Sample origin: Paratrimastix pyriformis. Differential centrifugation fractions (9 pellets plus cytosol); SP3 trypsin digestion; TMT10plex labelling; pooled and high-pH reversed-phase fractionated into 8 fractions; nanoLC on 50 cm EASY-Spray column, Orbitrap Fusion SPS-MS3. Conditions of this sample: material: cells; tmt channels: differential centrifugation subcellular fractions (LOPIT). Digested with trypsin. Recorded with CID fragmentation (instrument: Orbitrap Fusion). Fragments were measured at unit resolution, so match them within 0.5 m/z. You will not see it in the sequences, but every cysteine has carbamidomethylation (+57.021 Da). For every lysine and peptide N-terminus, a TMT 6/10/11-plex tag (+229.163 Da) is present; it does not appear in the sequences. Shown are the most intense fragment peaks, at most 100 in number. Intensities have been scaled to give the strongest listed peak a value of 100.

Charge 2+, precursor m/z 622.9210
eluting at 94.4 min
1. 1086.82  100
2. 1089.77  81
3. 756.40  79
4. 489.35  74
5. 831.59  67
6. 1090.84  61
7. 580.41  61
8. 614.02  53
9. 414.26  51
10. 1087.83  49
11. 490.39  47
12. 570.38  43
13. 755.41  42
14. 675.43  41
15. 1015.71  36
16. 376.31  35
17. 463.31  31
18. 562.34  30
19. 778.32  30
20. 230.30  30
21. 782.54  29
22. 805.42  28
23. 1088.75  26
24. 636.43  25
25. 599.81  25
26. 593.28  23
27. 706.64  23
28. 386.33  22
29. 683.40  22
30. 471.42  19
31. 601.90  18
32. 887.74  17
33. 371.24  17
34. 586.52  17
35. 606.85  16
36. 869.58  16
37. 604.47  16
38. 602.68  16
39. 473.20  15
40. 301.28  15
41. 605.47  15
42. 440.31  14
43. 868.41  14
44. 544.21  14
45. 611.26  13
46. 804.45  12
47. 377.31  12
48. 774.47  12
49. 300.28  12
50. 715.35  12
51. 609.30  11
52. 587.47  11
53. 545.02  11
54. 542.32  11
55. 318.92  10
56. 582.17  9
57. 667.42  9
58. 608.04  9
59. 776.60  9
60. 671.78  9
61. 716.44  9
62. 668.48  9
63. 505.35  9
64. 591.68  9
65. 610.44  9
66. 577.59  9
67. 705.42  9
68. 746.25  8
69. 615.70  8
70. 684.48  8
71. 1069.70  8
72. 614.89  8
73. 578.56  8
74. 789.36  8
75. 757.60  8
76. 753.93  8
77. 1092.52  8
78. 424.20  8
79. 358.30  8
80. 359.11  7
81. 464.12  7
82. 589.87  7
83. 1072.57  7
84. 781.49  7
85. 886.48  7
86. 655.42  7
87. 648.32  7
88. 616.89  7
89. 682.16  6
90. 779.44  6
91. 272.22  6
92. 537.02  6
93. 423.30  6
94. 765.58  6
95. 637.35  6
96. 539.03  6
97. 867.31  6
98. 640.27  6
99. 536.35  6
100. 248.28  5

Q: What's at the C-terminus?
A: Lysine (K)

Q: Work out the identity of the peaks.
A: y1 +K at 376.31 | y2 +I at 489.35 | y5 +QTL at 831.59 | b1 +A at 301.28 | b2 +L at 414.26 | b3 +Q at 542.32 | b5 +TL at 756.40 | b6 +I at 869.58 | y1-H2O at 358.30 | y2-H2O at 471.42 | a2 at 386.33 | parent-H2O++ at 614.02 | y1 isotope at 377.31

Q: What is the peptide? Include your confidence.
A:
1. ALQTLIK [very likely]

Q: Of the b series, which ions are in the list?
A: b1, b2, b3, b5 and b6.

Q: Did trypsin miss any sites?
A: Zero missed sites.